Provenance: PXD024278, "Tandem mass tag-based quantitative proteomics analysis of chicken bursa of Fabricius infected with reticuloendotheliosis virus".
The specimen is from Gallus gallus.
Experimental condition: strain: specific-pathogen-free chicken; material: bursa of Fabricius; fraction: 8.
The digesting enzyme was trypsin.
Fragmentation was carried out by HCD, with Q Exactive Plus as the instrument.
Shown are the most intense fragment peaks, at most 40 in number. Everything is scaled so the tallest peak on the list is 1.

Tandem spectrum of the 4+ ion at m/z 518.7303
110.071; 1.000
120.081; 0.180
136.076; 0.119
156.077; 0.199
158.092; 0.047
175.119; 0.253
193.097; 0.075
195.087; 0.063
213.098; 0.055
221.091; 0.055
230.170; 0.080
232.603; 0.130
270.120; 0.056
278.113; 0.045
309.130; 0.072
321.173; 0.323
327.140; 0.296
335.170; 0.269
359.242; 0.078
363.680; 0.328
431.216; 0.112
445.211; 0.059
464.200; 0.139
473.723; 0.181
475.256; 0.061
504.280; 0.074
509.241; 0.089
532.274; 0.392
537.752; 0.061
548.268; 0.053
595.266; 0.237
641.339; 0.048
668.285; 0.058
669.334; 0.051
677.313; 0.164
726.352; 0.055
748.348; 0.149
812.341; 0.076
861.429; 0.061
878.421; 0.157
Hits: {"[TMT6plex]-GMGGHGYGAGDAGSGFHGGGH": "99%"}
Modifications: a TMT 6/10/11-plex tag on the N-terminus | Precursor error: +0.2 ppm | Bonds covered: 16 of 20 | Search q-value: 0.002 | Precursor neutral mass: 2070.892 Da | Specificity: one end was not made by the enzyme | Residues the ladder does not order: G1-G3, G13-S14, G15-F16
Ions assigned: y1 (156.077) | y2 (213.098) | y3 (270.120) | y4 (327.140) | y5 (464.200) | y5++ (232.603) | y7 (668.285) | y9 (812.341) | b3 (475.256) | b4 (532.274) | b5 (669.334) | b5++ (335.170) | b6 (726.352) | b6++ (363.680) | b7++ (445.211) | b8++ (473.723) | b9++ (509.241) | b10++ (537.752) | b11++ (595.266) | y2-H2O (195.087) | y4-H2O (309.130) | a4 (504.280) | a5 (641.339) | int(GY-CO) (193.097) | int(GY) (221.091) | int(GYG) (278.113) | imm(H) (110.071) | imm(F) (120.081) | imm(Y) (136.076) | whole tag (230.170)